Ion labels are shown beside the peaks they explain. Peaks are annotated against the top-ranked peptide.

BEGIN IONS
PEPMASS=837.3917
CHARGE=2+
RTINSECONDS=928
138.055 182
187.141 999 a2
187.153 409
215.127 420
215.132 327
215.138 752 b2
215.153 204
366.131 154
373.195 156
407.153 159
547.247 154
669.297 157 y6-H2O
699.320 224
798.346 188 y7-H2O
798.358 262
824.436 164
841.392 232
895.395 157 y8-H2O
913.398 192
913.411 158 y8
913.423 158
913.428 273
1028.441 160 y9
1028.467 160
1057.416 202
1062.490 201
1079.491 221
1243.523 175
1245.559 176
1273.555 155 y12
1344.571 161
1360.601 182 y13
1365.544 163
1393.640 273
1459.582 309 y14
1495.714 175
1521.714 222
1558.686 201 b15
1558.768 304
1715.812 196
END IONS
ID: TLVSSSADPEGHFETP
Conf.: 90%
Could also be: none in contention
Mods: none; Formula: C72H108N18O28; Calculated mass: 1672.7580 Da; Precursor mass error: +6.4 ppm; Bonds covered: 6 of 15; Protein: Neutral alpha-glucosidase AB (GANAB, Q14697); Residues: 871-886; Protein's organism: Homo sapiens; Stretches of unproven order: T1-L2, S5-A7, P9-T15

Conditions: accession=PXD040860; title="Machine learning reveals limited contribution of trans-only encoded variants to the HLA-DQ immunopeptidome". Sample organism: Homo sapiens. Sample details: run type: fraction series; strain: IHW09060; material: HLA-homozygous B lymphoblastoid cells; medium: RPMI with 15% fetal bovine serum and sodium pyruvate; extract: HLA-DQ-bound peptides (SPVL3 antibody affinity eluate); fraction: RP-HPLC fraction 20. Digestion protocol: none (no protease). Instrument: TripleTOF 5600.